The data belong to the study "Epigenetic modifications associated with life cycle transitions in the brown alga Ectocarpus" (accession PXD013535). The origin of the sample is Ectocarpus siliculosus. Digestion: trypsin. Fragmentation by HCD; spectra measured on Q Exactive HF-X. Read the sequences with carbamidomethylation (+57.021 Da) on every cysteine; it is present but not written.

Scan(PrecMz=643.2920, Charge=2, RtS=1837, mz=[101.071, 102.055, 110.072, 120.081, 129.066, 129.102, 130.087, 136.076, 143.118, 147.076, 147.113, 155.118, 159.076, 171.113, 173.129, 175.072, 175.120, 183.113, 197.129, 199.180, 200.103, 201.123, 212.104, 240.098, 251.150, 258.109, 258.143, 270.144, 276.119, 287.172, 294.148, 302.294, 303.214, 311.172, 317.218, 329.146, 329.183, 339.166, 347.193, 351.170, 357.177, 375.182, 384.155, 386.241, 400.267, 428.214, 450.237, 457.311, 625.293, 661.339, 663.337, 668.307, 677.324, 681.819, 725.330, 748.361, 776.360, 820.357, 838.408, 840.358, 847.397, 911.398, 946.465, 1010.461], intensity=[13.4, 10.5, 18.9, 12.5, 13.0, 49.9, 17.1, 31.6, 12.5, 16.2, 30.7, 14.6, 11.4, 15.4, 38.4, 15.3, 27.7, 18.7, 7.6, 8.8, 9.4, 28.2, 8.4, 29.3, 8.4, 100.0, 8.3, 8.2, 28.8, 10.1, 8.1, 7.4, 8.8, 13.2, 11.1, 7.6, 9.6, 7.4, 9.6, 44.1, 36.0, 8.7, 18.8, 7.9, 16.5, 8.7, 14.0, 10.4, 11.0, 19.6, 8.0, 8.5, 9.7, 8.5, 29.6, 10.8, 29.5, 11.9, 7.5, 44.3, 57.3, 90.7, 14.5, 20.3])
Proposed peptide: SSTVADGSMVGM[+15.9949]K
ID confidence: confident, 99%
Elemental formula: C50H88N14O21S2
Calculated mass: 1284.5690 Da
Mass error: +0.4 ppm
Bonds covered: 10 of 12
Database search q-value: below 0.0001
Observed mass: 1284.569 Da
Order not fixed by the main ion series: S8-M9
Fragment ions: 147.113 y1 +K | 294.148 y2 +M[+15.9949] | 351.170 y3 +G | 450.237 y4 +V | 668.307 y6 +SM | 725.330 y7 +G | 840.358 y8 +D | 911.398 y9 +A | 1010.461 y10 +V | 175.072 b2 +SS | 276.119 b3 +T | 375.182 b4 +V | 129.102 y1-H2O | 130.087 y1-NH3 | 287.172 y3-CH4SO | 386.241 y4-CH4SO | 776.360 y8-CH4SO | 847.397 y9-CH4SO | 946.465 y10-CH4SO | 258.109 b3-H2O | 357.177 b4-H2O | 428.214 b5-H2O | 147.076 a2 | 347.193 a4 | 143.118 internal VA-CO | 171.113 internal VA | 173.129 internal TV-CO | 183.113 internal TV-H2O | 201.123 internal TV